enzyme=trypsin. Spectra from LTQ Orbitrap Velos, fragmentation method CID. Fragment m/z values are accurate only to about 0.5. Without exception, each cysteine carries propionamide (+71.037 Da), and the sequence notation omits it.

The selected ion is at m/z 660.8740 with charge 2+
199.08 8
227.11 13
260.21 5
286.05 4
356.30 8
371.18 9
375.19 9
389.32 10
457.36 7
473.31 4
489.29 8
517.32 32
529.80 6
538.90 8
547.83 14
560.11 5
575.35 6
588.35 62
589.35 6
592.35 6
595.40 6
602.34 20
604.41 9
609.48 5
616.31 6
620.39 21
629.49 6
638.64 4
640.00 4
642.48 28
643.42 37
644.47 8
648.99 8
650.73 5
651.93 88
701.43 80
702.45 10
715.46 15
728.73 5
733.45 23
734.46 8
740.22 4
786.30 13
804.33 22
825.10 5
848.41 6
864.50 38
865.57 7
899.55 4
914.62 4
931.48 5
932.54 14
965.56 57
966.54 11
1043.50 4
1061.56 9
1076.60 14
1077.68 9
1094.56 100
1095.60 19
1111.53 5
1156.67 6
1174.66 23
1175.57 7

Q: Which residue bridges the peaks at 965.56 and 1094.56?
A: The gap equals 129.00 and corresponds to glutamate (E), which has a residue mass of 129.04.

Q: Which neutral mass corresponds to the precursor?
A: 1319.733 Da [(m/z − 1.00728) × 2].

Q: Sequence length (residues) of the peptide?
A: 11 residues long.

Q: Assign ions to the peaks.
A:
1094.56 → y9
651.93 → p-H2O++
701.43 → y6
588.35 → y5
965.56 → y8
864.50 → y7
517.32 → y4
733.45 → b6
1174.66 → b10
804.33 → b7
620.39 → b5
602.34 → b5-H2O
1095.60 → y9 isotope
715.46 → b6-H2O
1076.60 → y9-H2O
547.83 → y9++
932.54 → b8
227.11 → b2
966.54 → y8 isotope
389.32 → y3
702.45 → y6 isotope
371.18 → y3-H2O
604.41 → y10++
1061.56 → b9
1077.68 → y9-H2O isotope
538.90 → y9-H2O++
734.46 → b6 isotope
356.30 → b3
865.57 → y7 isotope
1175.57 → b10 isotope
457.36 → b4
1156.67 → b10-H2O
592.35 → a5
589.35 → y5 isotope
260.21 → y2
914.62 → b8-H2O
1043.50 → b9-H2O

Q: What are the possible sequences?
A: LLETYLAQELK, confident, 99%

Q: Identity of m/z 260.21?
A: The ion at m/z 260.21 is y2, corresponding to the last 2 residues (LK), charge 1+.

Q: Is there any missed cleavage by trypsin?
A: Missed cleavages: none.

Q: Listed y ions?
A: y2, y3, y4, y5, y6, y7, y8, y9 and y10.

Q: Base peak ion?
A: m/z 1094.56 corresponds to y9, i.e. the last 9 residues (ETYLAQELK), charge 1+.